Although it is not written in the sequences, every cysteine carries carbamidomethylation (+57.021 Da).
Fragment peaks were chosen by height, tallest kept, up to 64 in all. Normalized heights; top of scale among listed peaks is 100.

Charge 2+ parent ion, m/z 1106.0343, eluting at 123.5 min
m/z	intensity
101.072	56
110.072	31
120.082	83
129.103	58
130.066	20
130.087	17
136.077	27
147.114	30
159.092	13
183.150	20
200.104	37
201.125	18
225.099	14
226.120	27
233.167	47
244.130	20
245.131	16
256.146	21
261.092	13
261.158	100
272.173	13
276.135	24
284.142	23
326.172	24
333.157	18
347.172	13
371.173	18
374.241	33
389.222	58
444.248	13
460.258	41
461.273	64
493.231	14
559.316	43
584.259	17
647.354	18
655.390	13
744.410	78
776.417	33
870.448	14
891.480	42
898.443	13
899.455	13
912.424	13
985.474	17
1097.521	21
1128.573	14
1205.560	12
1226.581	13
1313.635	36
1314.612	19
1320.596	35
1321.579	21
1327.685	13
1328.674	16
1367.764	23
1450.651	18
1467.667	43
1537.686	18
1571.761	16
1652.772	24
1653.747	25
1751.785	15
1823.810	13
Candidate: LFQAVDSHSGYDFPWSLNK
Estimated probability: 0.99
Alternative assignments: none in contention
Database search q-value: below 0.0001 | Protein match: Erg251p (ERG251, A0A1D8PLB5) | Taxon: Candida albicans
Ion assignments: [(101.072, "Imm-Q"), (110.072, "Imm-H"), (120.082, "Imm-F"), (129.103, "y1-H2O"), (130.087, "y1-NH3"), (136.077, "Imm-Y"), (147.114, "y1"), (159.092, "Imm-W"), (200.104, "internal QA"), (201.125, "internal SL"), (225.099, "internal SH"), (233.167, "a2"), (244.130, "y2-NH3"), (245.131, "internal FP"), (256.146, "internal PW-CO"), (261.158, "b2"), (276.135, "internal FQ"), (284.142, "internal PW"), (347.172, "internal FQA"), (371.173, "internal PWS"), (374.241, "y3"), (389.222, "b3"), (444.248, "y4-NH3"), (460.258, "b4"), (461.273, "y4"), (493.231, "b9++"), (559.316, "b5"), (647.354, "y5"), (744.410, "y6"), (870.448, "a8"), (891.480, "y7"), (898.443, "b8"), (985.474, "b9"), (1097.521, "precursor-NH3++"), (1205.560, "b11"), (1226.581, "y10"), (1313.635, "y11"), (1320.596, "b12"), (1450.651, "y12"), (1467.667, "b13"), (1537.686, "y13"), (1751.785, "y15")]

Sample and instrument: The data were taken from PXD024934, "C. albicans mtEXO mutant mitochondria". Sample source (organism): Candida albicans. Conditions of this sample: material: isolated mitochondria; extract: FASP trypsin digest. Digestion of the proteins employed trypsin. Instrument used: LTQ Orbitrap Elite. Fragmentation used: HCD.